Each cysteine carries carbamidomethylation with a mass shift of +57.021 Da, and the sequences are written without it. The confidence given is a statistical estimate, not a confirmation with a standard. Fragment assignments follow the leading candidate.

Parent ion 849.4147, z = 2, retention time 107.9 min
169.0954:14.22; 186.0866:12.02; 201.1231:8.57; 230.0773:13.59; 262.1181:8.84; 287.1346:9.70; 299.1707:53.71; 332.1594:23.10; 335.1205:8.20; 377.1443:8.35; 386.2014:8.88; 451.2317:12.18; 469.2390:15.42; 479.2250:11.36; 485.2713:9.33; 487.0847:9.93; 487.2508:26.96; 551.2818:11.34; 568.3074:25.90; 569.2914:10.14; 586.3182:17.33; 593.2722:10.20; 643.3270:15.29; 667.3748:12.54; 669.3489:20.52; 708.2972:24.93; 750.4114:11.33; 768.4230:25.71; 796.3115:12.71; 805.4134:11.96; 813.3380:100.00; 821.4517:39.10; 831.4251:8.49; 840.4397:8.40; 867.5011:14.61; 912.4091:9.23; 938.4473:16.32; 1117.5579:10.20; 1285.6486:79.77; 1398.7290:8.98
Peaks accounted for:
* 335.1205 = y3
* 813.3380 = y7
* 912.4091 = y8
* 201.1231 = b2
* 487.2508 = b5
* 586.3182 = b6
* 796.3115 = y7-NH3
* 469.2390 = b5-H2O
* 568.3074 = b6-H2O
* 569.2914 = b6-NH3
* 667.3748 = b7-H2O
* 768.4230 = b8-H2O
* 287.1346 = internal TNA
* 332.1594 = internal PAY
* 377.1443 = internal FND
* 386.2014 = internal VTNA
* 479.2250 = internal PAYF
* 593.2722 = internal PAYFN
* 708.2972 = internal PAYFND
Hits:
* TVTNAVVTVPAYFNDS (probable)
Formula: C76H116N18O26; Calculated mass: 1696.8308 Da; Bonds covered: 6 of 15; Neutral mass: 1696.815 Da; Cleavage: one end was not made by the enzyme

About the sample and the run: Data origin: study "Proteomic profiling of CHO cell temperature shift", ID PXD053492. Material from Cricetulus griseus was analysed. Sample conditions: strain: CHO-K1 (monoclonal antibody producing); material: cells; medium: SFM-II; treatment: temperature shift to 31 °C. Protease: trypsin. Instrument: Orbitrap Eclipse; fragmentation: HCD.